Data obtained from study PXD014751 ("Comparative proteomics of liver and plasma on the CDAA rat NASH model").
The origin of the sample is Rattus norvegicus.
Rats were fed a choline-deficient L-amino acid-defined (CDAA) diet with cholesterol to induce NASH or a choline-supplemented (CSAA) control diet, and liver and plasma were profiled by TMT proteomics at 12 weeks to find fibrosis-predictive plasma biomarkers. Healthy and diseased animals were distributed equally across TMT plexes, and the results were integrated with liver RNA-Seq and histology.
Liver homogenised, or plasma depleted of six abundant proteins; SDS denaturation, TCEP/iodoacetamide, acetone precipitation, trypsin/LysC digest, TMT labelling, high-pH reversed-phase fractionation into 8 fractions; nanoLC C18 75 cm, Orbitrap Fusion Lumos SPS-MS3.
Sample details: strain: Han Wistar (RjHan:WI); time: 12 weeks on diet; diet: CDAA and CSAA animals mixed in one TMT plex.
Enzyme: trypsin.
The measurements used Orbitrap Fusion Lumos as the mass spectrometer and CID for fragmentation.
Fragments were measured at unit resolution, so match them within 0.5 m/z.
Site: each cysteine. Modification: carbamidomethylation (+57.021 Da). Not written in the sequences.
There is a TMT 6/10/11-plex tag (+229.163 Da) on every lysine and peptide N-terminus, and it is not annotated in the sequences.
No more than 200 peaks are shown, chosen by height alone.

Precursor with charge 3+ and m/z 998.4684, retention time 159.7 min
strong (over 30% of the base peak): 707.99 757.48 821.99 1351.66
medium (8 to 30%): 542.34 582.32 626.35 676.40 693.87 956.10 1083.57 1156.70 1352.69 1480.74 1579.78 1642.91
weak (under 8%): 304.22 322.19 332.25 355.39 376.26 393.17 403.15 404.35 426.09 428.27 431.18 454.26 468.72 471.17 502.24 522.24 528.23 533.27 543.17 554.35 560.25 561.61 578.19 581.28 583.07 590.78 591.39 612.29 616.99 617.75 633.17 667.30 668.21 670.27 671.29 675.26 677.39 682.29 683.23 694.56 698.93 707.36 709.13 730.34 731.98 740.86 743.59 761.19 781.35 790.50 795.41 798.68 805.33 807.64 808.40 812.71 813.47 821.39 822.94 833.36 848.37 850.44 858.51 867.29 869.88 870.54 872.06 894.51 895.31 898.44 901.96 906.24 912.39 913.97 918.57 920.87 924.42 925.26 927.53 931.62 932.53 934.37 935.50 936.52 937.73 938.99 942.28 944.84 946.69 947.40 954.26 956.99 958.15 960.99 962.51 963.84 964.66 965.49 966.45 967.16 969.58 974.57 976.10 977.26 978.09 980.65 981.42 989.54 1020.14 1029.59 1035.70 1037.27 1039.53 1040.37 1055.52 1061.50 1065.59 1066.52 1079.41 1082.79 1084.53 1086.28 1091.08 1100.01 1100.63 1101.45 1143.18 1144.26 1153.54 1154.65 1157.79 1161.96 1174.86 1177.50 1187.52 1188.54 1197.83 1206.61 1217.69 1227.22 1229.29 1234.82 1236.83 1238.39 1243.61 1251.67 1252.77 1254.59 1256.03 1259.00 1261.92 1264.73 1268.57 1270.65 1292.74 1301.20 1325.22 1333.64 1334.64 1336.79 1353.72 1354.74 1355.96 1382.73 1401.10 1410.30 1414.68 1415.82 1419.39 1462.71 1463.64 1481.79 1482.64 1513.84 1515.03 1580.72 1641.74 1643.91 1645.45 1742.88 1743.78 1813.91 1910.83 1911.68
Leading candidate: SHQPQEFPAYVEPTNDEICEAFR (0.99)
Mods: only the fixed ones | Calculated mass: 2992.3864 Da | Explained intensity: 76% | Bonds covered: 18 of 22 | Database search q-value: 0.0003 | Precursor neutral mass: 2992.383 Da | Peptide ends: one end was not made by the enzyme
Identified fragments:
m/z 454.26: b2
m/z 542.34: b7^2
m/z 582.32: b3
m/z 626.35: b9^2
m/z 667.30: y11-18^2
m/z 676.40: y11^2
m/z 682.29: y5
m/z 683.23: y5 13C
m/z 707.99: b10^2
m/z 740.86: y12^2
m/z 757.48: b11^2
m/z 795.41: y6
m/z 821.99: b12^2
m/z 870.54: b13^2
m/z 924.42: y7
m/z 925.26: y7 13C
m/z 936.52: b6
m/z 956.10: y16^2
m/z 978.09: b15^2
m/z 1029.59: y17^2
m/z 1035.70: b16^2
m/z 1039.53: y8
m/z 1040.37: y8 13C
m/z 1083.57: b7
m/z 1084.53: b7 13C
m/z 1100.01: b17^2
m/z 1153.54: y9
m/z 1154.65: y9 13C
m/z 1156.70: b18^2
m/z 1206.61: y20^2
m/z 1236.83: b19^2
m/z 1251.67: b9
m/z 1252.77: b9 13C
m/z 1254.59: y10
m/z 1270.65: y21^2
m/z 1301.20: b20^2
m/z 1333.64: y11-18
m/z 1336.79: b21^2
m/z 1351.66: y11
m/z 1352.69: y11 13C
m/z 1410.30: b22^2
m/z 1414.68: b10
m/z 1415.82: b10 13C
m/z 1462.71: y12-18
m/z 1463.64: y12-18 13C
m/z 1480.74: y12
m/z 1481.79: y12 13C
m/z 1513.84: b11
m/z 1515.03: b11 13C
m/z 1579.78: y13
m/z 1580.72: y13 13C
m/z 1642.91: b12
m/z 1643.91: b12 13C
m/z 1742.88: y14
m/z 1743.78: y14 13C
m/z 1910.83: y16
m/z 1911.68: y16 13C